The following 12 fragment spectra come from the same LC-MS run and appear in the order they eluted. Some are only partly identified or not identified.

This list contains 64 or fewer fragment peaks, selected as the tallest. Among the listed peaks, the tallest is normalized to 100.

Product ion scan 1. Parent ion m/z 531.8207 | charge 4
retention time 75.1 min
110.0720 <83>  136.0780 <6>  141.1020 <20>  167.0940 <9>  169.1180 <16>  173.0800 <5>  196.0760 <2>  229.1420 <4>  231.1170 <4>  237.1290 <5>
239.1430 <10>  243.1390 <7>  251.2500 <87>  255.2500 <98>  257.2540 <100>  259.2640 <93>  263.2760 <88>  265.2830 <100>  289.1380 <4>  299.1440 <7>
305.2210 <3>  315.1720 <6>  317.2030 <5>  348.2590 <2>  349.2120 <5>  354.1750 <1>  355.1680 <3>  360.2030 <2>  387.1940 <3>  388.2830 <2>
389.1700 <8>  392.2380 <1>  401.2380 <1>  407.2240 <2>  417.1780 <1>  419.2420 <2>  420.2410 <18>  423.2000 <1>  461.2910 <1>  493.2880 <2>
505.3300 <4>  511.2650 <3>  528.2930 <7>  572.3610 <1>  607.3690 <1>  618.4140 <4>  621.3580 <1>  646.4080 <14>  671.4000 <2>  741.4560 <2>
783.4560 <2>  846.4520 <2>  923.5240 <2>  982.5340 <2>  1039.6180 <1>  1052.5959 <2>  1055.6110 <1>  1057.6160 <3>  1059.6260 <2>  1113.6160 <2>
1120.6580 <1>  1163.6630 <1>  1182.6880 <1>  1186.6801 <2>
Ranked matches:
#1 (+304.21)-DLIHGAPVGK(+304.21)PAANR 90%
PTMs: a TMTpro tag on the N-terminus and a TMTpro tag on K10; Error: +3.6 ppm; Observed mass: 2123.254 Da; Residues whose order the peaks leave open: G5-A6, P7-K10, P11-A12, A13-R15
Assignments:
immonium H: 110.07
b1: 420.24
b3: 646.41
y5: 528.29
a2: 505.33
a3: 618.41
y5-NH3: 511.27
y3: 360.20
y11^2+: 671.40
b4^2+: 392.24
y9^2+: 607.37

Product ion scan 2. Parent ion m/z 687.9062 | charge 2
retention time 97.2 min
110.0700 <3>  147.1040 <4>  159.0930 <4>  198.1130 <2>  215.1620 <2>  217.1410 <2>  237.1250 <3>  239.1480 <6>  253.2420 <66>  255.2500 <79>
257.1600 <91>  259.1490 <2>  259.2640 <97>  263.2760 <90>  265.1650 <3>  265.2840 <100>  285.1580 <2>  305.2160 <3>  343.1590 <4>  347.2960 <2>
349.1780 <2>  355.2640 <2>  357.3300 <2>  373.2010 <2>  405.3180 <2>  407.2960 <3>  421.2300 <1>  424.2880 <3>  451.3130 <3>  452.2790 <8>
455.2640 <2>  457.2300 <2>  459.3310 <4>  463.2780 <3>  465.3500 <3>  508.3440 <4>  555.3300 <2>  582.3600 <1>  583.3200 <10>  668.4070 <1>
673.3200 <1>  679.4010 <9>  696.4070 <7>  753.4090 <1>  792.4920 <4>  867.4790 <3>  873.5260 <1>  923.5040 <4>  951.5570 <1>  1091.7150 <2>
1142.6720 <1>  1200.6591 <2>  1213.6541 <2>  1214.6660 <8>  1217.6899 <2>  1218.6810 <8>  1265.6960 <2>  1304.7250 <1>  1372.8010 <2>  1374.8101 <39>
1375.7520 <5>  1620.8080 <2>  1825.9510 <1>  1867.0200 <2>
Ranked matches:
#1 (+304.21)-FMIGNGK(+304.21) 90%
PTMs: a TMTpro tag on the N-terminus and a TMTpro tag on K7; Error: -0.6 ppm; Observed mass: 1373.798 Da; Residues whose order the peaks leave open: G4-N5
Assignments:
precursor: 1374.81
b2: 583.32
y4: 679.40
b1: 452.28
b3: 696.41
y5: 792.49
y2: 508.34
b5: 867.48
y1: 451.31
tag ion: 305.22
a1: 424.29
a2: 555.33
a3: 668.41

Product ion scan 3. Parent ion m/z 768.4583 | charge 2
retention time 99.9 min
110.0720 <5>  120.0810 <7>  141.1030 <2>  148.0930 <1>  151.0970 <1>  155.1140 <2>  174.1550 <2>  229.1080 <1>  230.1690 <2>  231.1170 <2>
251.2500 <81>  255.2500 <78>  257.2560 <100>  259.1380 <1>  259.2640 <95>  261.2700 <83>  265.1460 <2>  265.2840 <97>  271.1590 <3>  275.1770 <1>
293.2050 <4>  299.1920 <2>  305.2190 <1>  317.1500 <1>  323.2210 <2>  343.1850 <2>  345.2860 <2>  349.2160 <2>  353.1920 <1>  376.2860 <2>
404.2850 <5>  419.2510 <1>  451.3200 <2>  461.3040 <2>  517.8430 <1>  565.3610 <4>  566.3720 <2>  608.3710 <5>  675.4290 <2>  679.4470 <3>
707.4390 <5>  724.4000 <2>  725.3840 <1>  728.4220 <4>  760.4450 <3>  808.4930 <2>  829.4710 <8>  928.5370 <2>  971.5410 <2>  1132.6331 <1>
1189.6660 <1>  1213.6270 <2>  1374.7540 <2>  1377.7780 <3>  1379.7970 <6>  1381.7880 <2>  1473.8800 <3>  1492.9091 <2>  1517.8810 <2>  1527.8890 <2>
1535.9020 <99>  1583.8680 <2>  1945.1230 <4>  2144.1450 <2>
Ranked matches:
#1 (+304.21)-VGFVTYNK(+304.21) 90%
PTMs: a TMTpro tag on the N-terminus and a TMTpro tag on K8; Error: +1.0 ppm; Observed mass: 1534.902 Da; Residues whose order the peaks leave open: none
Assignments:
precursor: 1535.90
y4: 829.47
immonium F: 120.08
b3: 608.37
b4: 707.44
b1: 404.29
y3: 728.42
y2: 565.36
a4: 679.45
a1: 376.29
b2: 461.30
y1: 451.32
y5: 928.54
b5: 808.49
b6: 971.54
y7: 1132.63

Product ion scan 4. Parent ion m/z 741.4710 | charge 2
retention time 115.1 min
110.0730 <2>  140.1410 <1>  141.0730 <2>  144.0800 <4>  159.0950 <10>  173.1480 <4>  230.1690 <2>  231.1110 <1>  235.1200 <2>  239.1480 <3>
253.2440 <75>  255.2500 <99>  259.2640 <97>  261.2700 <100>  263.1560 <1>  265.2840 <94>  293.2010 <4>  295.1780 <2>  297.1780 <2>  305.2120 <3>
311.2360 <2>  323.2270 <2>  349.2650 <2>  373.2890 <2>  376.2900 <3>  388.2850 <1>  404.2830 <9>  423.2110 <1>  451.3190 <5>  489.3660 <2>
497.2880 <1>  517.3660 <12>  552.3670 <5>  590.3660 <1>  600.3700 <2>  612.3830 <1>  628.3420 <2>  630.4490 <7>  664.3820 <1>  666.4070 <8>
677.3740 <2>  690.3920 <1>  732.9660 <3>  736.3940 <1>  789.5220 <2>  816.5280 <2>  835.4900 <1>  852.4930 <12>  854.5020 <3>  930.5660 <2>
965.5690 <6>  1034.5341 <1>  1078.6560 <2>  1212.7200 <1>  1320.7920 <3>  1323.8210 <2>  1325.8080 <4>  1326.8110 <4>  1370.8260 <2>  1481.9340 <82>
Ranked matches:
#1 (+304.21)-VIIWNTK(+304.21) 90%
PTMs: a TMTpro tag on the N-terminus and a TMTpro tag on K7; Error: +0.8 ppm; Observed mass: 1480.927 Da; Residues whose order the peaks leave open: none
Assignments:
precursor: 1481.93
y4: 852.49
b2: 517.37
b1: 404.28
y3: 666.41
b3: 630.45
y5: 965.57
y2: 552.37
y1: 451.32
tag ion: 305.21
a1: 376.29
b4: 816.53
b5: 930.57
y6: 1078.66
a2: 489.37

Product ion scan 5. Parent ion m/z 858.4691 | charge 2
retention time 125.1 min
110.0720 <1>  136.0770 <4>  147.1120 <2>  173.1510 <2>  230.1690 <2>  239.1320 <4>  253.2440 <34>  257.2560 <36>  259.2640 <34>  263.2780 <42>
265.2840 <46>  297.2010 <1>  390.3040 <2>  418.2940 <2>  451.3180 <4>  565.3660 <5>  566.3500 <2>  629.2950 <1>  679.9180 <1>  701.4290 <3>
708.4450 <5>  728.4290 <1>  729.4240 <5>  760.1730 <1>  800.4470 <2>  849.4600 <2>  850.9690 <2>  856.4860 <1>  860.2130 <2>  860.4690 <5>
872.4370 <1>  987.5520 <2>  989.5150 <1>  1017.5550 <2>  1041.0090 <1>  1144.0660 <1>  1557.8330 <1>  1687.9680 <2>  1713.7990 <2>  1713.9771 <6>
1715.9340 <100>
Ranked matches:
#1 (+304.21)-LFYQMYDK(+304.21) 90%
PTMs: a TMTpro tag on the N-terminus and a TMTpro tag on K8; Error: -0.8 ppm; Observed mass: 1714.924 Da; Residues whose order the peaks leave open: M5-Y6
Assignments:
precursor: 1715.93
b2: 565.37
y1: 451.32
immonium Y: 136.08
a1: 390.30
y2: 566.35
b1: 418.29
precursor-H2O^2+: 849.46
b4: 856.49
b3: 728.43

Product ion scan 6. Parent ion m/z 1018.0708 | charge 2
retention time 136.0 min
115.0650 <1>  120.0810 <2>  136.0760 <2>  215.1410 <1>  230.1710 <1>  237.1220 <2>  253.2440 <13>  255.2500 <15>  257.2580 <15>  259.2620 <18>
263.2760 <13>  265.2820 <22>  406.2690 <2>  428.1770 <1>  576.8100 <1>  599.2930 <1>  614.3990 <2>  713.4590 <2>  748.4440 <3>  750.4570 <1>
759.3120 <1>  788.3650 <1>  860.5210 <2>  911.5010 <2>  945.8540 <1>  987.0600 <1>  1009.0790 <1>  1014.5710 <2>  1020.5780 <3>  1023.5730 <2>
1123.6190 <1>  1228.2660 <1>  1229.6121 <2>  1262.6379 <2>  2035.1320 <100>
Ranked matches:
#1 (+304.21)-TTQIYTYFVYK(+304.21) 90%
PTMs: a TMTpro tag on the N-terminus and a TMTpro tag on K11; Error: -2.6 ppm; Observed mass: 2034.127 Da; Residues whose order the peaks leave open: T2-I4, V9-K11
Assignments:
precursor: 2035.13
b4: 748.44
y4: 860.52
b5: 911.50
y3: 713.46
b1: 406.27
y5: 1023.57
immonium F: 120.08
immonium Y: 136.08
precursor-H2O^2+: 1009.08

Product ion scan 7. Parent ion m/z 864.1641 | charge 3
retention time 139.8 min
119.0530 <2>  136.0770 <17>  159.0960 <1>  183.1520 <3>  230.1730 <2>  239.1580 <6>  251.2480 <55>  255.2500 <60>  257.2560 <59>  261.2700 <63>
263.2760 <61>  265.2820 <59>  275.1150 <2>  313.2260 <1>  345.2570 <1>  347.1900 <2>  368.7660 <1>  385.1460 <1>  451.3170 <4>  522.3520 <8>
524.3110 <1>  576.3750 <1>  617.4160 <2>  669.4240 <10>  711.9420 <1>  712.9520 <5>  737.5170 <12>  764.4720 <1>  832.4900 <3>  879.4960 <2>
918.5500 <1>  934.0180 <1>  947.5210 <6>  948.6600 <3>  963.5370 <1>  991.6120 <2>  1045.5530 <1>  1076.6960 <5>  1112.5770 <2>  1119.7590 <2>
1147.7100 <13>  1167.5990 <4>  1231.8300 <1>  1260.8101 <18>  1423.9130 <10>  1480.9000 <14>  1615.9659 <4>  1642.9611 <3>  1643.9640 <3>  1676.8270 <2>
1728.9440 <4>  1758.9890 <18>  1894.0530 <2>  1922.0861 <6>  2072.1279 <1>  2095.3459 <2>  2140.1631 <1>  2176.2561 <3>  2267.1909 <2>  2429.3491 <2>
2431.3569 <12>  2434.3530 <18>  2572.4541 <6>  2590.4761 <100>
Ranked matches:
#1 (+304.21)-K(+304.21)PLEALYGYDYFAK(+304.21) 99%
PTMs: a TMTpro tag on the N-terminus, a TMTpro tag on K1 and a TMTpro tag on K14; Error: +1.6 ppm; Protein's organism: Cricetulus griseus; Observed mass: 2589.470 Da; Residues whose order the peaks leave open: P2-E4, A5-L6
Assignments:
precursor: 2590.48
b10: 1758.99
b6: 1260.81
immonium Y: 136.08
b8: 1480.90
b1: 737.52
y3: 669.42
y2: 522.35
y5: 947.52
b4: 1076.70
a9: 1615.97
y7: 1167.60
y1: 451.32
b9: 1643.96
y4: 832.49
b13: 2140.16

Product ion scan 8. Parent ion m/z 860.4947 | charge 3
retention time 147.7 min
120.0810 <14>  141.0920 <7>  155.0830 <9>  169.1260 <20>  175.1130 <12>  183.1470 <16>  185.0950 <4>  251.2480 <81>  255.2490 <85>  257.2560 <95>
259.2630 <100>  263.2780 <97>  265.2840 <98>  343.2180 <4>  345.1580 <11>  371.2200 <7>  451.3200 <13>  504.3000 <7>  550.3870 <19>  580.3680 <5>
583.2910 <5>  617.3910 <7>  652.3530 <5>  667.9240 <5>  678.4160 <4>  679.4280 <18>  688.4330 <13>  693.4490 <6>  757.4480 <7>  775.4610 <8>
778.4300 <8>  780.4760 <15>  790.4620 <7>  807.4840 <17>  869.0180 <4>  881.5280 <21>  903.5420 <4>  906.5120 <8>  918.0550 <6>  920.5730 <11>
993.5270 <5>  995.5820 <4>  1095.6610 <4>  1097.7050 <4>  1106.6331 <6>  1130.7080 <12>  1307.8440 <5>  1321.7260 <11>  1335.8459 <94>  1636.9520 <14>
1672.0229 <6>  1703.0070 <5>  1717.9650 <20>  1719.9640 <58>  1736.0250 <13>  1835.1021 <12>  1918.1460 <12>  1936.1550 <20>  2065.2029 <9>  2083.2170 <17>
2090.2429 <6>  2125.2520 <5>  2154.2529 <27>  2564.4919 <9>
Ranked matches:
#1 (+304.21)-QALASMSLNTQPILNLEK(+304.21) 90%
PTMs: a TMTpro tag on the N-terminus and a TMTpro tag on K18; Error: -1.0 ppm; Protein's organism: Cricetulus griseus; Observed mass: 2578.462 Da; Residues whose order the peaks leave open: Q1-L3, N9-T10, P12-I13
Assignments:
y4: 807.48
y1: 451.32
b4: 688.43
y7: 1130.71
b10: 1321.73
y5: 920.57
b5: 775.46
b6: 906.51
y4-NH3: 790.46
b3: 617.39
b5-H2O: 757.45
b8: 1106.63
y3: 693.45
y2: 580.37
b7: 993.53
y5-NH3: 903.54

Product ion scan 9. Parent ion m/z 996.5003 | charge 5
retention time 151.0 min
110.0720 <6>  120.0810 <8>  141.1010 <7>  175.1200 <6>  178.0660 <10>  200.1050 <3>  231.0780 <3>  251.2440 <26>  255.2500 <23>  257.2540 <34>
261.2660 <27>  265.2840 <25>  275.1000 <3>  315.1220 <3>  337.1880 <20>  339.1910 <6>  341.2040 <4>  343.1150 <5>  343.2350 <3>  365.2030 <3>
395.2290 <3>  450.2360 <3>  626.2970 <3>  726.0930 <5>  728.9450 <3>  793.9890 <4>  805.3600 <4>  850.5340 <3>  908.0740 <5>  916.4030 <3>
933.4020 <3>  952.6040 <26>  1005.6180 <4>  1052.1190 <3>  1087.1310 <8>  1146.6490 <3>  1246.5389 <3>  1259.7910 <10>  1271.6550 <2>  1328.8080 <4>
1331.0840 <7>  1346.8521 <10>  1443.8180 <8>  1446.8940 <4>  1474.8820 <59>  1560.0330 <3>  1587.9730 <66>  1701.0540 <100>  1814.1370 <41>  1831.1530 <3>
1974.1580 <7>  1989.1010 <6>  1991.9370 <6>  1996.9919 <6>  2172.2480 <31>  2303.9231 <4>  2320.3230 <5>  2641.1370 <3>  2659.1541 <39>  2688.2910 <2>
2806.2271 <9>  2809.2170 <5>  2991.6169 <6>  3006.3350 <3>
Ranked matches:
#1 (+304.21)-NTK(+304.21)PPLSQLLIC(+57.02)QAFPAVAQC(+57.02)TLHTDDNATMQNGGEC(+57.02)LR 90%
PTMs: a TMTpro tag on the N-terminus, a TMTpro tag on K3, carbamidomethylation on C12, carbamidomethylation on C21 and carbamidomethylation on C37; Error: -4.1 ppm; Observed mass: 4977.465 Da; Residues whose order the peaks leave open: N1-K3, P4-L6, S7-Q8, Q13-A14, P16-Q32, N33-L38
Assignments:
b10: 1701.05
b9: 1587.97
b8: 1474.88
b11: 1814.14
y24: 2659.15
b3: 952.60
b6: 1259.79
y25: 2806.23
immonium F: 120.08
b14^2+: 1087.13
b12: 1974.16
immonium H: 110.07
y1: 175.12
b15: 2320.32
y20-NH3: 2303.92
a8: 1446.89
b7-H2O: 1328.81
y7: 805.36
b8-H2O^2+: 728.95
y24-H2O: 2641.14
internal PPLS: 395.23

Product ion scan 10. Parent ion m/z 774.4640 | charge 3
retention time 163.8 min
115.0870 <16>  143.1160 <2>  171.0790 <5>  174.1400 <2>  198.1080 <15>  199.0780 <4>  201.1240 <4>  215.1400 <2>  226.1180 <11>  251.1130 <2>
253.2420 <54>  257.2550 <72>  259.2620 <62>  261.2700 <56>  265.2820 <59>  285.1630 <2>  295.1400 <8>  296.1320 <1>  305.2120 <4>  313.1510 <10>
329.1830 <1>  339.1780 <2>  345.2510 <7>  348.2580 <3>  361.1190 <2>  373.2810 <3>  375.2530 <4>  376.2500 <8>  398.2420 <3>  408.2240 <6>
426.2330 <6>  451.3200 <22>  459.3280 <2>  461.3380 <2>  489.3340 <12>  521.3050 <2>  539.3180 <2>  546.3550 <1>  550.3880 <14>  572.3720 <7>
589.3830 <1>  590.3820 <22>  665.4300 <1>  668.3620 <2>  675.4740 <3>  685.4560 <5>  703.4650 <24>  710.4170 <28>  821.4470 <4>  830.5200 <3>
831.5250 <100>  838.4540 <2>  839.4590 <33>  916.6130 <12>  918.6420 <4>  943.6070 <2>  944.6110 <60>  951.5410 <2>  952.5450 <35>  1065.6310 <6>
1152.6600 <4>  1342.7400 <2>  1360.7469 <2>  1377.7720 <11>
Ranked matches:
#1 (+304.21)-AITIAGIPQSIIEC(+57.02)VK(+304.21) 65%
#2 (+304.21)-AITIAGIPQSLIEC(+57.02)VK(+304.21) 35%
I/L variants: identical fragment masses.
Observed mass: 2320.370 Da
Assignments, taking the likeliest candidate:
b6: 831.53
b7: 944.61
y5: 952.55
y4: 839.46
y3: 710.42
b4: 703.47
y1: 451.32
b3: 590.38
y2: 550.39
b2: 489.33
a7: 916.61
y9: 1377.77
internal PQ: 226.12
internal PQS: 313.15
internal PQS-H2O: 295.14
b1: 376.25
b3-H2O: 572.37
internal IPQS: 426.23
y6: 1065.63
b4-H2O: 685.46
tag ion: 305.21
y7: 1152.66
y4-H2O: 821.45
internal SI: 201.12
a4: 675.47
a1: 348.26
a2: 461.34
internal PQSII: 539.32
internal IT: 215.14
internal PQSIIE: 668.36
y9-NH3: 1360.75
internal QSI: 329.18

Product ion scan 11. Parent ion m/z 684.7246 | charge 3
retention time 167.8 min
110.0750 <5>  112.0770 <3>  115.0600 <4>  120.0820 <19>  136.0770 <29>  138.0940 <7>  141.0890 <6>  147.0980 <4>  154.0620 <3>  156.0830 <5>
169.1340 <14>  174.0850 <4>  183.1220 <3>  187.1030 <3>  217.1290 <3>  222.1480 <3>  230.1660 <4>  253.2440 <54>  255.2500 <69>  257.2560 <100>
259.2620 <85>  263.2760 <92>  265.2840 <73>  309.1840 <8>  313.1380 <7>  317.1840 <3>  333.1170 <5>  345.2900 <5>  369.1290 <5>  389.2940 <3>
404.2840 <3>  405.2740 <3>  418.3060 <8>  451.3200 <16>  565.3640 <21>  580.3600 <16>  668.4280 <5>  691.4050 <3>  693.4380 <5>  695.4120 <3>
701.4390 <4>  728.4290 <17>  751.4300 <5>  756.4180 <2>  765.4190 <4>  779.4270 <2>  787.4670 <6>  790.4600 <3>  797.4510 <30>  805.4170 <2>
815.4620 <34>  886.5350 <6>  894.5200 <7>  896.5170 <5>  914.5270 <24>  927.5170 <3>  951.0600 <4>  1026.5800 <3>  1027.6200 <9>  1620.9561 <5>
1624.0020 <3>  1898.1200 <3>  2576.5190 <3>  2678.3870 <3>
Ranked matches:
#1 (+304.21)-LFYSVLMSNIEK(+304.21) 99%
PTMs: a TMTpro tag on the N-terminus and a TMTpro tag on K12; Error: -5.0 ppm; Observed mass: 2051.152 Da; Residues whose order the peaks leave open: L1-F2, S8-N9
Assignments:
b4: 815.46
b4-H2O: 797.45
immonium Y: 136.08
b5: 914.53
b2: 565.36
immonium F: 120.08
b3: 728.43
y2: 580.36
y1: 451.32
b6: 1027.62
y5: 894.52
a5: 886.54
a4: 787.47
y3: 693.44
b5-H2O: 896.52
y4-NH3: 790.46
precursor^2+: 1026.58

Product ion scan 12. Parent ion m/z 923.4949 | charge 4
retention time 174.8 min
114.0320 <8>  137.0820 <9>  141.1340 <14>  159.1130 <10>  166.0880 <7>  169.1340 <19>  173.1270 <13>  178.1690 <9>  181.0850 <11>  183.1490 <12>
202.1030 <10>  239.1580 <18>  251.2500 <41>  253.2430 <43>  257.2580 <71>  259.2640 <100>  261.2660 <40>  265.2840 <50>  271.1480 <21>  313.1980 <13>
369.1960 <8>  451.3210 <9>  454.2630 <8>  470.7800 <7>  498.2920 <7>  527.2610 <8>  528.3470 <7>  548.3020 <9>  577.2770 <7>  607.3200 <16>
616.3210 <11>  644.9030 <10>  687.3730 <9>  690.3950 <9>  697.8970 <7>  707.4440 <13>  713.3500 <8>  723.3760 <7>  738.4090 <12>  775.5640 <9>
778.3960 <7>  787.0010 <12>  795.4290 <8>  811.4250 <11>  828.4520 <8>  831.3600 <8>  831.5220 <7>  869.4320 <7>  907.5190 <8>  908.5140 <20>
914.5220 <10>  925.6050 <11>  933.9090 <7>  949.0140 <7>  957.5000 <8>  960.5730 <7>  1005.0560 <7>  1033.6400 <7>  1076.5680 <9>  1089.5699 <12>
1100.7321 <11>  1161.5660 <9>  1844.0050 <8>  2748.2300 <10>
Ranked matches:
#1 (+304.21)-FDGILGMGYPSISVNNVVPVFDNLMQQK(+304.21) 60%
#2 other 40%
Observed mass: 3689.950 Da
Assignments:
y3: 707.44
y1: 451.32
b6: 907.52

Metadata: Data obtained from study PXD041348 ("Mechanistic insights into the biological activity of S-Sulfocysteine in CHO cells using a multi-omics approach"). Species: Cricetulus griseus. The sample: run type: fraction series; strain: CHO-K1 GS; material: cells; extract: tryptic peptides, high pH reversed-phase fraction; fraction: fraction 4. The enzyme used for digestion was trypsin. The peptides were measured on timsTOF Pro.